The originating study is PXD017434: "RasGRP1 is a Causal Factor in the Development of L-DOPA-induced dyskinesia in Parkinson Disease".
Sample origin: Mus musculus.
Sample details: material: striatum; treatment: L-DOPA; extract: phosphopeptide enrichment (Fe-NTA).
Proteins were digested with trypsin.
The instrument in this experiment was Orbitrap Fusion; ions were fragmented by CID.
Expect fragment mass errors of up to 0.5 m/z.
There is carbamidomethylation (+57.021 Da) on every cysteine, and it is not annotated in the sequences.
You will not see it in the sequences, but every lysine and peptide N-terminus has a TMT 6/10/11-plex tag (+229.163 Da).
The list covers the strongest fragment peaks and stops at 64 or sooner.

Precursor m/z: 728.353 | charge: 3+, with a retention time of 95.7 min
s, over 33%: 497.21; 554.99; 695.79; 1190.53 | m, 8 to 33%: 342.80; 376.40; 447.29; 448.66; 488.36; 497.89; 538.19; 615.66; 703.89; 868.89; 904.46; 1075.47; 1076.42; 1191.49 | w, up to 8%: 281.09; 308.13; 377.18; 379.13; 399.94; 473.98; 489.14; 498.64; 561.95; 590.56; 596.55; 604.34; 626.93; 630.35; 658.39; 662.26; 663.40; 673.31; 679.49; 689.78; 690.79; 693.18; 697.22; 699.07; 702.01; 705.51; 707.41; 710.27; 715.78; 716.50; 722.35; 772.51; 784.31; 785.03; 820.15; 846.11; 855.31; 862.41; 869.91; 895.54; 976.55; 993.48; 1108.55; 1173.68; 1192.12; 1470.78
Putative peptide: TELCENVDPNS[+79.9663]PAAK (near certain, 99%)
Elemental formula: C83[13C]8H150N21[15N]2O34PS
Bonds covered: 5 of 14
From protein: Metabotropic glutamate receptor 7 (Grm7, Q68ED2)
Precursor neutral mass: 2182.037 Da
Stretches of unproven order: T1-N6, P9-A13
Peak assignments:
342.80 y5-H3PO4++
376.40 y1
399.94 y6-H3PO4++
447.29 y2
448.66 y6++ or y7-H3PO4++
488.36 y7-H2O++
497.21 y7++
538.19 b7++
554.99 y8++
604.34 y9++
695.79 p-H3PO4+++
855.31 b14-H3PO4++
868.89 b13++
904.46 b14++
976.55 b6
993.48 y7
1075.47 b7
1076.42 b7 M+1
1108.55 y8
1190.53 b8
1191.49 b8 M+1